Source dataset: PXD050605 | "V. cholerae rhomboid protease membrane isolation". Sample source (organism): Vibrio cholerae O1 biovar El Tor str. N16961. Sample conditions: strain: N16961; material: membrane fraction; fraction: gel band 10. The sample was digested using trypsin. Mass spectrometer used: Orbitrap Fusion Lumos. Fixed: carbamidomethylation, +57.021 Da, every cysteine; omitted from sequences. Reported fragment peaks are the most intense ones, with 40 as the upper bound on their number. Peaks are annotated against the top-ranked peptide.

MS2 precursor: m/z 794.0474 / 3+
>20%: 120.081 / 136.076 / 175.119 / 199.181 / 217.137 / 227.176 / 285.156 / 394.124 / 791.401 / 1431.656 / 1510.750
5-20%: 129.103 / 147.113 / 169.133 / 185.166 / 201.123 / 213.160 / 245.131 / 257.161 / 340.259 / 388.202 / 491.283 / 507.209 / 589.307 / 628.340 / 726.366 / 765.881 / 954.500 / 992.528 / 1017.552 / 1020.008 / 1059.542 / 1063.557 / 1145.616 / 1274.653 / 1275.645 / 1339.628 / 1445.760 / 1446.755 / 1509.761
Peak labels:
mz,ion
175.119,y1
589.307,y4
726.366,y5
1059.542,y8
1431.656,y12
765.881,y13^2+
245.131,b2
217.137,a2
394.124,int DDY
507.209,int IDDY
136.076,imm. Y
What it could be:
1. MIDDYLVVGDAEGYLHWIDR: 0.90
PTMs: none; Chemical formula: C108H158N26O33S; Calculated monoisotopic mass: 2379.1205 Da; Intensity explained: 27%; Bond coverage: 7 of 19; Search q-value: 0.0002; Source protein: Outer membrane protein assembly factor BamB (bamB, Q9KTW8); Protein positions: 324-343; Protein's organism: Vibrio cholerae; Observed mass: 2379.120 Da; Residues the ladder does not order: M1-I2, D3-V7, G9-E12, G13-L15, W17-D19
Probably mixed in: LLIM[+15.9949]GGGIIGLEMATVYHSLGSK [z=3] - y1 147.113, b2 227.176, b3 340.259, y5 491.283, y6 628.340, y7 791.401